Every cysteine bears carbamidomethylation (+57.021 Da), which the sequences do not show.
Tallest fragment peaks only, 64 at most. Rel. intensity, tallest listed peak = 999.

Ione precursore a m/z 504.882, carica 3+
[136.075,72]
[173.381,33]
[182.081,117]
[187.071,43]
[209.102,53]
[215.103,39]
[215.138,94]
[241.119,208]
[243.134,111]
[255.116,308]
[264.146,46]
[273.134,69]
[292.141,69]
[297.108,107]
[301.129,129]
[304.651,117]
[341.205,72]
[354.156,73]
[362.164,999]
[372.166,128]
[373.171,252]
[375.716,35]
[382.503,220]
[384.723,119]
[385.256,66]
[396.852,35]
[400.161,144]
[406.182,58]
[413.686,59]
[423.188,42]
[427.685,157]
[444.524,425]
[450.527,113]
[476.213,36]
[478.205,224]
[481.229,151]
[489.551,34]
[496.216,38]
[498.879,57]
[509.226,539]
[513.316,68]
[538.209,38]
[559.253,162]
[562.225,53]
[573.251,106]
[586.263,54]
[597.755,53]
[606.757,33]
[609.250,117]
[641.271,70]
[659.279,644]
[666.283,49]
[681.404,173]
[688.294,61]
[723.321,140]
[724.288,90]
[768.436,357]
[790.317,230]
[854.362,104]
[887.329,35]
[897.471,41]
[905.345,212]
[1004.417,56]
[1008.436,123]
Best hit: HYAHVDMPGHADY - 0.99
Explained intensity: 62%
Backbone bonds with an ion: 12 of 12
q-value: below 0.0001
Protein: Elongation factor Tu (tuf, A0A0D8FWX0)
Residues: 77-89
Cleavage: one end was not made by the enzyme
Order not fixed by the main ion series: none
Annotated peaks: 362.164 [b6++], 659.279 [y6+], 509.226 [b4+], 255.116 [b4++], 790.317 [y7+], 478.205 [internal-PGHAD], 905.345 [y8+], 427.685 [b7++], 481.229 [a4+], 723.321 [b6+], 301.129 [b2+], 372.166 [b3+], 1008.436 [b9+], 304.651 [b5++], 182.081 [y1+], 297.108 [y2+], 573.251 [b10++], 854.362 [b7+], 354.156 [b3-H2O+], 136.075 [imm. Y], 641.271 [y6-H2O+], 292.141 [internal-PGH], 273.134 [a2+], 688.294 [y12++], 498.879 [prec-H2O+++], 1004.417 [y9+], 562.225 [y5+], 597.755 [y11-H2O++], 209.102 [internal-AH], 666.283 [b12++], 187.071 [internal-AD], 215.103 [internal-VD], 476.213 [b8++], 887.329 [y8-H2O+], 606.757 [y11++]

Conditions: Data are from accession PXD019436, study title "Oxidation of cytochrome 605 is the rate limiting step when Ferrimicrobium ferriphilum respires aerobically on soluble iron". The sample comes from Ferrimicrobium acidiphilum DSM 19497. Recorded for this sample: strain: DSM 19497; material: cells. Enzyme: trypsin. Instrument = Orbitrap Fusion; fragmentation = HCD.